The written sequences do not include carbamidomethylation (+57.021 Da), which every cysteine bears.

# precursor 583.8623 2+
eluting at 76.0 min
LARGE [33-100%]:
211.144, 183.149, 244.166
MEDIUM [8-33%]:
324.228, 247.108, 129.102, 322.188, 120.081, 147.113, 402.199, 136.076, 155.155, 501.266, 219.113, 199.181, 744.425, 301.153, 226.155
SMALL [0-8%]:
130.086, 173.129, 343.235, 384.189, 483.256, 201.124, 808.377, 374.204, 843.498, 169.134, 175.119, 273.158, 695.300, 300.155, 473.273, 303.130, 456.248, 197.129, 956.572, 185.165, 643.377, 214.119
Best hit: [Delta:H(2)C(2)]-IALVTSGGVVPK
Confidence in the match: probable, 90%
Not ruled out: none found
Theoretical neutral mass: 1165.7071 Da | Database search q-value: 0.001 | Measured neutral mass: 1165.710 Da
Explained peaks: 147.113 (y1), 244.166 (y2), 343.235 (y3), 643.377 (y7), 744.425 (y8), 843.498 (y9), 956.572 (y10), 211.144 (b2), 324.228 (b3), 129.102 (y1-H2O), 130.086 (y1-NH3), 226.155 (y2-H2O), 183.149 (a2), 169.134 (int. VP-CO), 173.129 (int. VT-CO), 197.129 (int. VP), 201.124 (int. VT), 214.119 (int. GGV), 301.153 (int. SGGV), 303.130 (int. TSGG)

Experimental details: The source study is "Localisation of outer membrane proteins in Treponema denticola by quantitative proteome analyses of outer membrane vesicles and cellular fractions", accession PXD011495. Material from Treponema denticola ATCC 35405 was analysed. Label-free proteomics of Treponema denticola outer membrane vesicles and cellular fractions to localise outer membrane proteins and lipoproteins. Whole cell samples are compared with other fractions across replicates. Sample details: strain: ATCC 35405. Digested with trypsin. Tandem mass spectra were obtained on Q Exactive by means of HCD fragmentation.